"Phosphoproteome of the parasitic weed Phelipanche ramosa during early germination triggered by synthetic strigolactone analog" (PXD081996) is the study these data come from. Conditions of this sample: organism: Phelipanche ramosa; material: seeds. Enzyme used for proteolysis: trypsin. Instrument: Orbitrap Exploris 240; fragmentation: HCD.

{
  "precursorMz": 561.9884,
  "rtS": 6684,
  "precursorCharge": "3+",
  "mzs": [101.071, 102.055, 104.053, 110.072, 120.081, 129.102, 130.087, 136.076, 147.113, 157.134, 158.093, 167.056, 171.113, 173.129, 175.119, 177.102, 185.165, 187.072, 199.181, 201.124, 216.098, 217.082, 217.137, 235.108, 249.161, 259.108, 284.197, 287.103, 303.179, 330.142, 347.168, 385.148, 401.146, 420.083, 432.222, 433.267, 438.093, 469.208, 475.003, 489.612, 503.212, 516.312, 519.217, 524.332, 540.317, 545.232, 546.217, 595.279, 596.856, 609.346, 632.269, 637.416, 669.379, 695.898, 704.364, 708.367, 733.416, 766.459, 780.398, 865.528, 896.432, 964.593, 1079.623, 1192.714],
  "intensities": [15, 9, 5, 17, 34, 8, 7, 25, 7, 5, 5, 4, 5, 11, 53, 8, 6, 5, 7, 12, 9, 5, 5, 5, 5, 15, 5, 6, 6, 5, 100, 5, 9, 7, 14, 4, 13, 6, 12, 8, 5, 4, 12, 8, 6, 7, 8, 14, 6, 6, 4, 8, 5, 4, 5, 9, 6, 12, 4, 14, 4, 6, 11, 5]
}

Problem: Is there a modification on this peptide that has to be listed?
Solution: No, none to report.

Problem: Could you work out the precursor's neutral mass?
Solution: Using (m/z − 1.00728) × 3, the mass is 1682.943 Da.

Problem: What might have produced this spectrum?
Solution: LSQYLDVVELHLVR
ID confidence: 99%
Other candidates: none found

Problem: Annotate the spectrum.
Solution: 101.071 = immonium Q, 102.055 = immonium E, 110.072 = immonium H, 136.076 = immonium Y, 158.093 = y1-17, 173.129 = a2, 175.119 = y1, 201.124 = b2, 433.267 = y7^2, 524.332 = y4, 540.317 = y9^2, 596.856 = y10^2, 637.416 = y5, 669.379 = y11-18^2, 733.416 = y12-18^2, 766.459 = y6, 865.528 = y7, 964.593 = y8, 1079.623 = y9, 1192.714 = y10